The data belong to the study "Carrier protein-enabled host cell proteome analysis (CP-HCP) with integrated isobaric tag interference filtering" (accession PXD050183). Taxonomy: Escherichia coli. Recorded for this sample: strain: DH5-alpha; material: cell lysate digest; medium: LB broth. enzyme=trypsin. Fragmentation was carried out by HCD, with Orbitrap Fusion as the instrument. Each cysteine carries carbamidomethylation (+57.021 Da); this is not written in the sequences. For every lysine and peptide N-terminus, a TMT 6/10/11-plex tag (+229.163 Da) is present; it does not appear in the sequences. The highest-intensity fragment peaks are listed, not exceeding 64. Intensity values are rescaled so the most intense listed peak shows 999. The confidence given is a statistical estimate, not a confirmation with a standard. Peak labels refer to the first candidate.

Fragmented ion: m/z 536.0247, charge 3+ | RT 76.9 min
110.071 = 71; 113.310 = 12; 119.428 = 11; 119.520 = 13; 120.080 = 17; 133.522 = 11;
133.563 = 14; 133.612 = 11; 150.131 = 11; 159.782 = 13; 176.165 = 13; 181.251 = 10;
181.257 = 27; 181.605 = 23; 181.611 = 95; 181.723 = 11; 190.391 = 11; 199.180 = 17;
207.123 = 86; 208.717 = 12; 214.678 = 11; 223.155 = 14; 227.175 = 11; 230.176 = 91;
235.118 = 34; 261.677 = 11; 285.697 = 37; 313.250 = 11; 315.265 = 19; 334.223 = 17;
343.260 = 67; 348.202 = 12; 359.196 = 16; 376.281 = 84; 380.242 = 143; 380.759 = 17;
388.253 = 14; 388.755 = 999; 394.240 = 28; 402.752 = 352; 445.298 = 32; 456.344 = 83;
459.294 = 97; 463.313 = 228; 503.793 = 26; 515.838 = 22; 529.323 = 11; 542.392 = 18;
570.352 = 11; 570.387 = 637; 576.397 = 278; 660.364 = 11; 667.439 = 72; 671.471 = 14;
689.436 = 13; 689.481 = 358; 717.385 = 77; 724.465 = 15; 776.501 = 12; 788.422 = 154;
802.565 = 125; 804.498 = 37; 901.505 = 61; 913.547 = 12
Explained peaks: {"376.28": "y1 +K", "463.31": "y2 +S", "576.40": "y3 +L", "689.48": "y4 +I", "802.57": "y5 +I", "343.26": "b1 +L", "456.34": "b2 +I", "570.39": "b3 +N", "667.44": "b4 +P", "804.50": "b5 +H", "402.75": "b5^2", "459.29": "b6^2 +I", "515.84": "b7^2 +I", "445.30": "y2-H2O", "223.16": "y2-H2O^2", "671.47": "y4-H2O", "394.24": "b5-NH3^2", "315.27": "a1", "542.39": "a3", "776.50": "a5", "110.07": "imm(H)"}
Possible peptides:
1. LINPHIILSK: 99%
Precursor error: +8.7 ppm
Bonds covered: 9 of 9
Source protein: Ribosome-associated factor Y (yfiA, P0AD51)
Protein positions: 34-43
Peptide ends: one end was not made by the enzyme